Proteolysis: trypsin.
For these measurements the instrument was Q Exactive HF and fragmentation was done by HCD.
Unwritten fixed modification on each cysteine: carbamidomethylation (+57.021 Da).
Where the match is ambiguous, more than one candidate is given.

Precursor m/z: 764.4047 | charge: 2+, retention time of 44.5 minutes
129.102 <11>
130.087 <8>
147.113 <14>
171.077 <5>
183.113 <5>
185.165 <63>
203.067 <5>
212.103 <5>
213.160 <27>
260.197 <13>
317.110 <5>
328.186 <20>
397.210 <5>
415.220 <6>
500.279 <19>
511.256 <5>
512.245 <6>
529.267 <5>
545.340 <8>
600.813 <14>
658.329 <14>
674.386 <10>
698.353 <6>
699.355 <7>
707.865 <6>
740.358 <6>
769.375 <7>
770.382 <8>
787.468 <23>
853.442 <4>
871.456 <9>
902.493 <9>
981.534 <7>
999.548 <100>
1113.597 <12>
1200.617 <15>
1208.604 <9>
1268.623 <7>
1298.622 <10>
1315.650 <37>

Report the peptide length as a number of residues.
The peptide has 13 residues.

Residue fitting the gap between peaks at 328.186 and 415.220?
The difference is 87.034, which corresponds to serine (S), residue mass 87.032.

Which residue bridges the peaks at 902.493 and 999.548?
Gap 97.055: proline (P), residue mass 97.053.

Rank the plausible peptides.
LVDSNPDIERELK
Assignment confidence: 0.99

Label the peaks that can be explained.
129.102 → y1-H2O
130.087 → y1-NH3
147.113 → y1
185.165 → a2
203.067 → int. DS
212.103 → int. NP
213.160 → b2
260.197 → y2
317.110 → int. DSN
328.186 → b3
397.210 → b4-H2O
415.220 → b4
500.279 → y8^2
511.256 → b5-H2O
529.267 → b5
545.340 → y4
600.813 → y10^2
658.329 → y11^2
674.386 → y5
699.355 → y12-NH3^2
707.865 → y12^2
740.358 → int. PDIERE
787.468 → y6
902.493 → y7
981.534 → y8-H2O
999.548 → y8
1113.597 → y9
1200.617 → y10
1268.623 → b11
1298.622 → y11-NH3
1315.650 → y11